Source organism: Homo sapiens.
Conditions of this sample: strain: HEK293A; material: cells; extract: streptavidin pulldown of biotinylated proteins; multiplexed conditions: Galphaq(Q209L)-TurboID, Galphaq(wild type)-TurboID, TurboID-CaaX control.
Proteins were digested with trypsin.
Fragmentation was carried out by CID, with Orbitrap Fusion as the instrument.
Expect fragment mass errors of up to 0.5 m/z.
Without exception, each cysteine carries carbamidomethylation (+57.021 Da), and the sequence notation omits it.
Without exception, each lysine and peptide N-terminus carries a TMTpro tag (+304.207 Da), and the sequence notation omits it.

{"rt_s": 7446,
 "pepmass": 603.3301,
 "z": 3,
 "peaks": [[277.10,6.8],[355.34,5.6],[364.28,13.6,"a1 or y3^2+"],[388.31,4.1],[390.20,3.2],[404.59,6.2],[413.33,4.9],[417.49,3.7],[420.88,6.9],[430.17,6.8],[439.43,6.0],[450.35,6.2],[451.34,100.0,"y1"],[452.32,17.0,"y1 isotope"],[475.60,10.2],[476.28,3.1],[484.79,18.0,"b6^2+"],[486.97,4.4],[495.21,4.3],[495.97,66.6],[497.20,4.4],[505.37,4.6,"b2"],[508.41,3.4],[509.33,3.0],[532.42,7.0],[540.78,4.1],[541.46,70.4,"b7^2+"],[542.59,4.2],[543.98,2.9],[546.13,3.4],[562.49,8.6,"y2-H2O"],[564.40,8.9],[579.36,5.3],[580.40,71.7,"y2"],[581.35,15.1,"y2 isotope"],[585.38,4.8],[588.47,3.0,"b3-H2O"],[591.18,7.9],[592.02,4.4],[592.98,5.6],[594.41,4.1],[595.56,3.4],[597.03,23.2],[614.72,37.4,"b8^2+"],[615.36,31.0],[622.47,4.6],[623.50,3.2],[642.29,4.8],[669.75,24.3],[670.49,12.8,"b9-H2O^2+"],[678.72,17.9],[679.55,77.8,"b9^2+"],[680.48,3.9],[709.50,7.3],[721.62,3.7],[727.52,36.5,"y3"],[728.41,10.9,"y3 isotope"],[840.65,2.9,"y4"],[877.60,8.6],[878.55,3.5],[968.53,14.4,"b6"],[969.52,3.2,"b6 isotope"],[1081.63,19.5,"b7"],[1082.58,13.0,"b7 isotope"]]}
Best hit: SLTDSCLFEK 0.99
Calculated mass: 1806.9683 Da
Share of listed intensity explained: 60%
Cleavages seen: 5 of 9
Taxon: Homo sapiens
Measured neutral mass: 1806.968 Da